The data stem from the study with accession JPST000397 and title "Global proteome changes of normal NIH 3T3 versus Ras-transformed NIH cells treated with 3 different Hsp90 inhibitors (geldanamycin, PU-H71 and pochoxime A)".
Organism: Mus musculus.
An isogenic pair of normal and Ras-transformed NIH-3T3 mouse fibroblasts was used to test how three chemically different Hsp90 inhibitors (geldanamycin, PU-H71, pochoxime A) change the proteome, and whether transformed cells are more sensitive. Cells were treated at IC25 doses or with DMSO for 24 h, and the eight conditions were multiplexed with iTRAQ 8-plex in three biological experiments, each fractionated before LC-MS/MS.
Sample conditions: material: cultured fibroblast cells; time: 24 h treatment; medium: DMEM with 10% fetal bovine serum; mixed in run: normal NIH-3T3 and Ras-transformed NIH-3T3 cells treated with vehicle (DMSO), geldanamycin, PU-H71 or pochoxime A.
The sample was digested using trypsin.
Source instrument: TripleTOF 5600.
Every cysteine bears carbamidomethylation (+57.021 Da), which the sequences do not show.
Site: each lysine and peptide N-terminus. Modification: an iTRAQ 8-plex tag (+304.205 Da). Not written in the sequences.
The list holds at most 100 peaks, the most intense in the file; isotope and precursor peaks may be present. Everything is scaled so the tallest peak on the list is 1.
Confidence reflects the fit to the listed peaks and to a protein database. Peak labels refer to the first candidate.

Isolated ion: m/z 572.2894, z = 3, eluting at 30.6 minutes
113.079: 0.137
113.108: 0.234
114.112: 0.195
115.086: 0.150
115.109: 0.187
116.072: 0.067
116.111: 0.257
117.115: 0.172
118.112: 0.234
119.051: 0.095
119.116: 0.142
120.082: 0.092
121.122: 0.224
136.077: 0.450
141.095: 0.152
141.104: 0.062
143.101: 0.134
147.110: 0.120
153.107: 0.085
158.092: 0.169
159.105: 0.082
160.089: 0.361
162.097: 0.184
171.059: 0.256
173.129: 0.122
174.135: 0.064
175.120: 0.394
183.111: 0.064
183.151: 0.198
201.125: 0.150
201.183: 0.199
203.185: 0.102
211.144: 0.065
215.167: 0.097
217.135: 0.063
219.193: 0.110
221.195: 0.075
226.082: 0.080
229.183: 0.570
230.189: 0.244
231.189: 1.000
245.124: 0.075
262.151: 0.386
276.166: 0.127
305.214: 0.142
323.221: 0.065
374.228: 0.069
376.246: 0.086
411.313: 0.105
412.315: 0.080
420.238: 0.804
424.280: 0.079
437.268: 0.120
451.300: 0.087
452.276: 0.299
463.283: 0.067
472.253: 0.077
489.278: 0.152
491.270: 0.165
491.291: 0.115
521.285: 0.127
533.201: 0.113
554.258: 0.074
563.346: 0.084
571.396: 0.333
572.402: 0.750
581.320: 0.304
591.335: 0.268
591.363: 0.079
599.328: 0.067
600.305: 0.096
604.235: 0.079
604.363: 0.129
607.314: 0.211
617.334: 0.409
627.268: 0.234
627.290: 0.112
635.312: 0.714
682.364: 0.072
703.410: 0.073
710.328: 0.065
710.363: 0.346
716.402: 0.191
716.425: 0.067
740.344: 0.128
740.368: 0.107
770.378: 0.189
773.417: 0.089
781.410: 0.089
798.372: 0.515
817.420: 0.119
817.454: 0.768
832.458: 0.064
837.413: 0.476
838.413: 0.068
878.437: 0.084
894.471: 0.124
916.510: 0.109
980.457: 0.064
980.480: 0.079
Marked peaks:
y7	837.41
immonium Y	136.08
y1	175.12
y2	262.15
b3	710.36
b2	581.32
b1	452.28
reporter ion	116.11
reporter ion	113.11
reporter ion	118.11
y5	627.27
reporter ion	121.12
reporter ion	114.11
reporter ion	115.11
reporter ion	117.12
y1-NH3	158.09
reporter ion	119.12
y6	740.37
b5	878.44
a1	424.28
y2-NH3	245.12
a3	682.36
y7 isotope	838.41
Potential peptides:
1) FEEPAPLSYDSR: very high
Modifications: only the fixed ones | Calculated monoisotopic mass: 1713.8517 Da | Matched intensity: 27% | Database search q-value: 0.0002 | Source protein: Tight junction protein 1 (Tjp1, P39447) | Residues: 1131-1142